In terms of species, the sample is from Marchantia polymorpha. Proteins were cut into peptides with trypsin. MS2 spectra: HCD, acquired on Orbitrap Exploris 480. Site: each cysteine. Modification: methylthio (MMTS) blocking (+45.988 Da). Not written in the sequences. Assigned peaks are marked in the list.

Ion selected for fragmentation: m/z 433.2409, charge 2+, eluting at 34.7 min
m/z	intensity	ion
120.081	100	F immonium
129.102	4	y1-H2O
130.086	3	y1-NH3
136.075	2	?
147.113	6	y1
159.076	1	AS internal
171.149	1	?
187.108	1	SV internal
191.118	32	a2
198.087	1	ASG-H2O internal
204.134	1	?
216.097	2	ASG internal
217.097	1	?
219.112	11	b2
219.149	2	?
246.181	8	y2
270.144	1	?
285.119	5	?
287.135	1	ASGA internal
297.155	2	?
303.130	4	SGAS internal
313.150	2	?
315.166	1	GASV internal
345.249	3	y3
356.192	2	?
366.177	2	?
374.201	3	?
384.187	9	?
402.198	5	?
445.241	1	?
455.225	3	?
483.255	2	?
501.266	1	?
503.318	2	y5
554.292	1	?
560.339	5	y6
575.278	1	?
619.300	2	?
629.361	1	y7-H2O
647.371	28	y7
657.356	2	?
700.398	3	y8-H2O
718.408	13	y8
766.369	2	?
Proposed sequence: FASGASVVK, very strong
Molecular formula: C39H64N10O12
Error: -3.8 ppm
Bond coverage: 7 of 8
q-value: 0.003
Residues whose order the peaks leave open: A5-S6